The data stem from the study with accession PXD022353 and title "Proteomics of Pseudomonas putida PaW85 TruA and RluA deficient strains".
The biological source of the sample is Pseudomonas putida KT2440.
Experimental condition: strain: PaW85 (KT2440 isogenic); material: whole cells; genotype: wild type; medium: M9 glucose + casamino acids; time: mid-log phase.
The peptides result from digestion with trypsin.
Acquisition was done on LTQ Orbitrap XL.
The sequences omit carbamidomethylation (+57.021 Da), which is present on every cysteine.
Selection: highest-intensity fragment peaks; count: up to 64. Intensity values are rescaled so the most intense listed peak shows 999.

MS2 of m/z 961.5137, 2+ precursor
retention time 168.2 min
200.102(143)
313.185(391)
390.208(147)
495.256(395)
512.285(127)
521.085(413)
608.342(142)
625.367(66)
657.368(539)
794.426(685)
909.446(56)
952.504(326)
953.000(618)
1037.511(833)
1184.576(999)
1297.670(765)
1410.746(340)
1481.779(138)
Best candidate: QAIQALLFGADHPAVTGGR
Conf.: 99%
Other possibilities: nothing close
PTMs: none | Mass error: -2.2 ppm | Share of listed intensity explained: 94% | Protein's organism: Pseudomonas putida | Stretches of unproven order: Q1-A2, G9-A10, P13-V15, T16-R19
Peak annotations:
200.102(143) = b2
313.185(391) = b3
390.208(147) = y4
495.256(395) = b5-NH3
512.285(127) = b5
521.085(413) = unassigned
608.342(142) = b6-NH3
625.367(66) = b6
657.368(539) = y7
794.426(685) = y8
909.446(56) = y9
952.504(326) = precursor-H2O^2
953.000(618) = precursor-NH3^2
1037.511(833) = y11
1184.576(999) = y12
1297.670(765) = y13
1410.746(340) = y14
1481.779(138) = y15